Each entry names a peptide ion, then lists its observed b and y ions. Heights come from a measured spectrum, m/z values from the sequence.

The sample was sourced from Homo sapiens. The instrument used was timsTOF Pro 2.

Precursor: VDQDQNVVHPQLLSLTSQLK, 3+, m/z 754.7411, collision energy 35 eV
(215.10, 26) [b(2)]
(343.16, 34) [b(3)]
(475.29, 26) [y(4)]
(576.34, 29) [y(5)]
(586.25, 49) [b(5)]
(614.37, 39) [y(11)++]
(682.90, 30) [y(12)++]
(687.34, 86) [b(12)++]
(689.42, 31) [y(6)]
(700.29, 32) [b(6)]
(732.43, 100) [y(13)++]
(743.89, 30) [b(13)++]
(776.45, 46) [y(7)]
(781.97, 30) [y(14)++]
(799.36, 30) [b(7)]
(838.99, 56) [y(15)++]
(889.54, 11) [y(8)]
(894.47, 38) [b(16)++]
(898.43, 32) [b(8)]
(903.02, 52) [y(16)++]
(960.53, 34) [y(17)++]
(1002.62, 10) [y(9)]
(1024.56, 22) [y(18)++]
(1035.49, 27) [b(9)]
(1082.07, 60) [y(19)++]
(1130.68, 17) [y(10)]
(1227.73, 34) [y(11)]
(1364.79, 16) [y(12)]
(1463.86, 11) [y(13)]

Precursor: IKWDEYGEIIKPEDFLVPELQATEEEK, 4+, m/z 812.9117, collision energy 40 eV
(242.19, 38) [b(2)]
(405.20, 55) [y(3)]
(418.20, 70) [b(6)++]
(534.24, 39) [y(4)]
(543.29, 31) [b(4)]
(587.29, 79) [y(10)++]
(635.29, 30) [y(5)]
(672.34, 14) [b(5)]
(706.33, 72) [y(6)]
(834.38, 51) [y(7)]
(835.40, 29) [b(6)]
(858.93, 34) [b(14)++]
(932.46, 58) [b(15)++]
(947.47, 34) [y(8)]
(989.00, 43) [b(16)++]
(1021.46, 26) [b(8)]
(1038.54, 100) [b(17)++]
(1076.51, 26) [y(9)]
(1151.59, 45) [b(19)++]
(1173.56, 62) [y(10)]
(1247.63, 47) [b(10)]
(1272.63, 23) [y(11)]
(1307.68, 24) [b(22)++]
(1385.72, 26) [y(12)]

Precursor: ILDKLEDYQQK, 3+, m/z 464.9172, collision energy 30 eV
(275.17, 77) [y(2)]
(526.27, 100) [y(8)++]
(640.33, 35) [y(10)++]
(681.32, 40) [y(5)]
(810.36, 59) [y(6)]
(923.45, 62) [y(7)]
(1051.54, 46) [y(8)]

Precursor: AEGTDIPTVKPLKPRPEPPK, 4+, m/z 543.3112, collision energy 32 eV
(201.09, 20) [b(2)]
(341.22, 46) [y(3)]
(470.26, 33) [y(4)]
(531.33, 42) [y(9)++]
(579.85, 33) [y(10)++]
(643.90, 33) [y(11)++]
(684.32, 20) [b(7)]
(693.43, 34) [y(12)++]
(723.41, 23) [y(6)]
(743.96, 28) [y(13)++]
(792.49, 55) [y(14)++]
(820.47, 18) [y(7)]
(849.03, 100) [y(15)++]
(884.44, 25) [b(9)]
(906.54, 28) [y(16)++]
(948.56, 15) [y(8)]
(1061.65, 20) [y(9)]
(1158.70, 33) [y(10)]
(1286.79, 4) [y(11)]

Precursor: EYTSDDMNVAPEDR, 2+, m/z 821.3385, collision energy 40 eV
(293.11, 35) [b(2)]
(394.16, 46) [b(3)]
(419.19, 18) [y(3)]
(516.24, 100) [y(4)]
(587.28, 99) [y(5)]
(596.22, 59) [b(5)]
(686.35, 31) [y(6)]
(711.25, 10) [b(6)]
(800.39, 27) [y(7)]
(842.29, 54) [b(7)]
(931.43, 4) [y(8)]
(956.33, 20) [b(8)]
(1046.46, 41) [y(9)]
(1055.40, 39) [b(9)]
(1126.44, 15) [b(10)]
(1161.48, 14) [y(10)]
(1248.52, 29) [y(11)]
(1349.56, 30) [y(12)]
(1352.53, 30) [b(12)]

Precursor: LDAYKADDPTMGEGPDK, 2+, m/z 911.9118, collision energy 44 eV
(229.12, 53) [b(2)]
(300.16, 46) [b(3)]
(359.19, 51) [y(3)]
(416.21, 47) [y(4)]
(463.22, 72) [b(4)]
(545.26, 86) [y(5)]
(591.31, 59) [b(5)]
(602.28, 53) [y(6)]
(662.35, 33) [b(6)]
(733.32, 56) [y(7)]
(777.38, 62) [b(7)]
(834.37, 54) [y(8)]
(892.40, 67) [b(8)]
(931.42, 100) [y(9)]
(1046.45, 38) [y(10)]
(1161.47, 29) [y(11)]
(1221.55, 36) [b(11)]
(1232.51, 46) [y(12)]
(1278.57, 58) [b(12)]
(1360.60, 36) [y(13)]
(1407.61, 25) [b(13)]
(1676.71, 52) [b(16)]

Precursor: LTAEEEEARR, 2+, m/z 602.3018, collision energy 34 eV
(402.26, 51) [y(3)]
(531.30, 57) [y(4)]
(660.34, 86) [y(5)]
(789.38, 75) [y(6)]
(918.43, 78) [y(7)]
(989.46, 100) [y(8)]
(1029.48, 73) [b(9)]

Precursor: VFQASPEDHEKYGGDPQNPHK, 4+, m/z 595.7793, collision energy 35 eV
(284.17, 61) [y(2)]
(360.69, 14) [y(6)++]
(381.22, 100) [y(3)]
(475.23, 39) [y(9)++]
(623.33, 14) [y(5)]
(685.33, 30) [y(12)++]
(716.33, 44) [b(12)++]
(720.38, 56) [y(6)]
(811.37, 58) [y(14)++]
(892.43, 40) [y(8)]
(924.42, 49) [y(16)++]
(949.45, 13) [y(9)]
(967.93, 57) [y(17)++]
(1003.45, 33) [y(18)++]
(1067.48, 69) [y(19)++]
(1112.51, 48) [y(10)]

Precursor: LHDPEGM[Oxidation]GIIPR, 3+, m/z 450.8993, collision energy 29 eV
(251.15, 36) [b(2)]
(272.17, 28) [y(2)]
(366.18, 68) [b(3)]
(385.26, 43) [y(3)]
(427.18, 38) [b(8)++]
(498.34, 29) [y(4)]
(555.36, 19) [y(5)]
(592.27, 44) [b(5)]
(649.29, 100) [b(6)]
(702.40, 33) [y(6)]
(796.33, 34) [b(7)]
(853.35, 42) [b(8)]
(888.46, 20) [y(8)]
(966.43, 26) [b(9)]

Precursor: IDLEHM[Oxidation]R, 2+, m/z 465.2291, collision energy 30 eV
(229.12, 65) [b(2)]
(342.20, 100) [b(3)]
(459.21, 79) [y(3)]
(588.26, 84) [y(4)]
(701.34, 87) [y(5)]
(816.37, 63) [y(6)]

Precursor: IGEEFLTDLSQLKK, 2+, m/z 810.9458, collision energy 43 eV
(275.21, 31) [y(2)]
(300.16, 16) [b(3)]
(388.29, 28) [y(3)]
(429.20, 37) [b(4)]
(516.35, 55) [y(4)]
(576.27, 61) [b(5)]
(603.38, 40) [y(5)]
(689.35, 25) [b(6)]
(716.47, 18) [y(6)]
(790.40, 34) [b(7)]
(831.49, 50) [y(7)]
(905.43, 17) [b(8)]
(932.54, 99) [y(8)]
(1018.51, 21) [b(9)]
(1045.63, 52) [y(9)]
(1105.54, 20) [b(10)]
(1192.69, 100) [y(10)]
(1233.60, 24) [b(11)]
(1321.74, 20) [y(11)]
(1346.68, 17) [b(12)]
(1450.78, 24) [y(12)]
(1507.80, 4) [y(13)]

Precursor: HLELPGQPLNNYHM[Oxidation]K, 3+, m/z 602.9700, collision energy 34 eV
(251.15, 59) [b(2)]
(493.28, 75) [b(4)]
(516.75, 100) [y(8)++]
(594.27, 75) [y(4)]
(647.35, 21) [b(6)]
(708.31, 50) [y(5)]
(714.36, 41) [y(12)++]
(775.41, 29) [b(7)]
(822.36, 47) [y(6)]
(872.46, 35) [b(8)]
(935.44, 58) [y(7)]
(1032.49, 32) [y(8)]

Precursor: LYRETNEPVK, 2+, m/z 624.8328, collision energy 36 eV
(343.23, 61) [y(3)]
(433.26, 51) [b(3)]
(472.28, 62) [y(4)]
(687.37, 22) [y(6)]
(777.39, 100) [b(6)]
(816.41, 39) [y(7)]
(906.43, 85) [b(7)]
(972.51, 52) [y(8)]
(1102.55, 83) [b(9)]